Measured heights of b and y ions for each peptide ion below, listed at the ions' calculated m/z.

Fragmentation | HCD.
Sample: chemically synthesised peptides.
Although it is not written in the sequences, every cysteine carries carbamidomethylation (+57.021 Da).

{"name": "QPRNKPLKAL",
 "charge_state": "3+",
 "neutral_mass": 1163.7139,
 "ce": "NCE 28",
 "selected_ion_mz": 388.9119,
 "masses": [834.4944, 624.3576, 541.3708, 518.8349, 517.3169, 496.2627, 481.7983, 444.3181, 392.2580, 382.2197, 331.2340, 271.1891, 226.1186, 203.1390, 132.1019],
 "heights": [28, 30, 53, 17, 49, 52, 10, 14, 23, 66, 82, 50, 15, 40, 100],
 "ann": ["b7", "b5", "y5", "y9++", "b9++", "b4", "b8++", "y4", "y7++", "b3", "y3", "y5++", "b2", "y2", "y1"]}

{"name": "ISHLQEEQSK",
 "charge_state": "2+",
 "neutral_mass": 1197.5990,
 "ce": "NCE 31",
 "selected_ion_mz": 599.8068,
 "masses": [1085.5222, 998.4902, 965.4687, 861.4312, 837.4101, 748.3472, 620.2886, 579.3250, 543.2647, 499.7487, 491.2460, 451.2664, 362.2034, 338.1823, 234.1448, 201.1234, 147.1128],
 "heights": [21, 13, 4, 59, 5, 40, 13, 5, 61, 100, 17, 6, 13, 44, 22, 4, 26],
 "ann": ["y9", "y8", "b8", "y7", "b7", "y6", "y5", "b5", "y9++", "y8++", "y4", "b4", "y3", "b3", "y2", "b2", "y1"]}

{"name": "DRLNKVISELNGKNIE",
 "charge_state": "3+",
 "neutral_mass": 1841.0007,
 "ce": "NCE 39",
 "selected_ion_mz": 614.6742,
 "masses": [1168.6685, 1055.5844, 1003.5055, 916.4734, 839.5098, 791.4390, 787.4308, 734.4175, 674.3468, 670.3701, 627.3573, 560.3038, 528.2958, 503.2824, 499.2623, 463.7745, 420.2585, 385.2194, 363.7165, 272.1353, 261.1445, 148.0604],
 "heights": [6, 11, 6, 28, 15, 12, 9, 6, 10, 4, 100, 14, 15, 9, 33, 4, 11, 8, 42, 14, 16, 52],
 "ann": ["b10", "b9", "y9", "y8", "b7", "b14++", "y7", "b13++", "y6", "b12++", "b5", "y5", "b9++", "y4", "b4", "b8++", "b7++", "b3", "b6++", "b2", "y2", "y1"]}

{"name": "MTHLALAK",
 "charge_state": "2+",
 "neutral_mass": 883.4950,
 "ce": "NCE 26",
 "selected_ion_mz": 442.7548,
 "masses": [738.3967, 667.3596, 652.4141, 554.2755, 515.3552, 483.2384, 402.2711, 377.2345, 370.1544, 331.2340, 326.7107, 233.0954, 218.1499, 147.1128],
 "heights": [5, 8, 35, 11, 22, 6, 19, 34, 11, 5, 73, 100, 45, 47],
 "ann": ["b7", "b6", "y6", "b5", "y5", "b4", "y4", "y7++", "b3", "y3", "y6++", "b2", "y2", "y1"]}